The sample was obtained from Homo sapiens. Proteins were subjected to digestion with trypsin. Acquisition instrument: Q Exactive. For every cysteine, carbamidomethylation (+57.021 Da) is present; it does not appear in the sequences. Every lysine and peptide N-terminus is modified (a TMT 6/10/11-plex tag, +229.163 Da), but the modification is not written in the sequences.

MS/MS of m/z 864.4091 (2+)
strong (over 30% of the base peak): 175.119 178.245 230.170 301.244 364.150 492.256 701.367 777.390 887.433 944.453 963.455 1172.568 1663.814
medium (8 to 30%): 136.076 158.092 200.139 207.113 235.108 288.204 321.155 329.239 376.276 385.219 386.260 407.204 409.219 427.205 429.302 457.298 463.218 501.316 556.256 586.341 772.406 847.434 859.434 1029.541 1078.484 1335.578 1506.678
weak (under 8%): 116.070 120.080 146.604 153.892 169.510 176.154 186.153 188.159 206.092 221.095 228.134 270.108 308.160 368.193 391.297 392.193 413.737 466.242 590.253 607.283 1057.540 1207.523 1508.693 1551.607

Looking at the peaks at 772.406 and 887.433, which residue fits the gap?
The spacing of 115.027 matches aspartate (D), whose residue mass is 115.027.

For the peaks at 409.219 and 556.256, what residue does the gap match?
The distance between the peaks is 147.037, which fits the residue mass of methionine (M) with oxidation, 147.035.

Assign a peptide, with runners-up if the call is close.
1. VGAEDADGIDM[Oxidation]AYR (very strong, 99%)

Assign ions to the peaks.
136.076 [immonium Y], 158.092 [y1-NH3], 175.119 [y1], 230.170 [intact tag], 301.244 [a1], 321.155 [y2-NH3], 329.239 [b1], 386.260 [b2], 392.193 [y3-NH3], 409.219 [y3], 429.302 [a3], 457.298 [b3], 492.256 [y4-CH4SO], 556.256 [y4], 586.341 [b4], 607.283 [y5-CH4SO], 701.367 [b5], 772.406 [b6], 777.390 [y7-CH4SO], 859.434 [a7], 887.433 [b7], 944.453 [b8], 963.455 [y9-CH4SO], 1029.541 [a9], 1057.540 [b9], 1078.484 [y10-CH4SO], 1172.568 [b10], 1207.523 [y11-CH4SO], 1335.578 [y13-CH4SO]

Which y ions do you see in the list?
y1, y3 and y4.